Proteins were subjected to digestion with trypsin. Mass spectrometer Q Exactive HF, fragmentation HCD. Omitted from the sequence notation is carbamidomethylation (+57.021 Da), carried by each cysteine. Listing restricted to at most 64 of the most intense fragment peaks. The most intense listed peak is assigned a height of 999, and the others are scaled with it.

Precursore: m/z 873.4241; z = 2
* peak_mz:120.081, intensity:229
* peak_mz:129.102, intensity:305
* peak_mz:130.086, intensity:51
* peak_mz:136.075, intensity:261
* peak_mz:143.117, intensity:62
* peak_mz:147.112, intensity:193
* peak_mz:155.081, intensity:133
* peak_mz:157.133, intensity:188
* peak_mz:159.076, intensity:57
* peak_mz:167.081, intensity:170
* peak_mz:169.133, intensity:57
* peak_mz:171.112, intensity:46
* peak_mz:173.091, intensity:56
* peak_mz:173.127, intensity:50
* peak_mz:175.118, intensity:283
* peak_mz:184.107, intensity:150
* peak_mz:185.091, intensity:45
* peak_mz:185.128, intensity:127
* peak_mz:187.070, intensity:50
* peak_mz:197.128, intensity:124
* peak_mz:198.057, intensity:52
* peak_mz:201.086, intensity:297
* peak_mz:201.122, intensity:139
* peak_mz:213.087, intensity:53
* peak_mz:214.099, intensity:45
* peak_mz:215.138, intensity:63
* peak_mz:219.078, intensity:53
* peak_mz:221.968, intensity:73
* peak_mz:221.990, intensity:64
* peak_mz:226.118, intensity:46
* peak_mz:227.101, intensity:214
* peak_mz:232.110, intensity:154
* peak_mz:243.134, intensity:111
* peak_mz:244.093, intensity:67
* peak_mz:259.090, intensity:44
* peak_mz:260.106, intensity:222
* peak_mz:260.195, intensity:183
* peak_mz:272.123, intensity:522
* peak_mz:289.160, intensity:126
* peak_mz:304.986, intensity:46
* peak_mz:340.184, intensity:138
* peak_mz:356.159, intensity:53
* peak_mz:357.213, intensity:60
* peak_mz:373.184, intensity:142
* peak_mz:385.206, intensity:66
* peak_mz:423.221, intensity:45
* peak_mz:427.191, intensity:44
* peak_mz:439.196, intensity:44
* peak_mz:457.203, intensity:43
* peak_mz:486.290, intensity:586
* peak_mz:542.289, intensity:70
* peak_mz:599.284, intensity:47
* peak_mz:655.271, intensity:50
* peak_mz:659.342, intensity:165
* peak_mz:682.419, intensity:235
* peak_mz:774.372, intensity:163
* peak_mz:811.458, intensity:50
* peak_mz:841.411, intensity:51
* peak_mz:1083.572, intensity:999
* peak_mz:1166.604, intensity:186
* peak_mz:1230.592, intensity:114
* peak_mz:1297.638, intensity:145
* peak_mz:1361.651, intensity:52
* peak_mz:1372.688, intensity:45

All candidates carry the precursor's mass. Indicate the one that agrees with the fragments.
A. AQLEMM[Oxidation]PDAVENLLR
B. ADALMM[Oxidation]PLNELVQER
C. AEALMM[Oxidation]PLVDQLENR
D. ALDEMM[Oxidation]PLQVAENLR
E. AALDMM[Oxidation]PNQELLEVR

Answer: C
Series b and y, matched ions: 1 for A, 2 for B, 11 for C, 3 for D and 1 for E.

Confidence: 0.95
Marked peaks: y9 1083.572, b3 272.123, b2 201.086, y1 175.118, y10-CH4SO 1166.604, y5 659.342, y6 774.372, y2 289.160, y10 1230.592, y9 2+ 542.289, b4 385.206, a4 357.213, a2 173.091, y11 1361.651, b6-CH4SO 599.284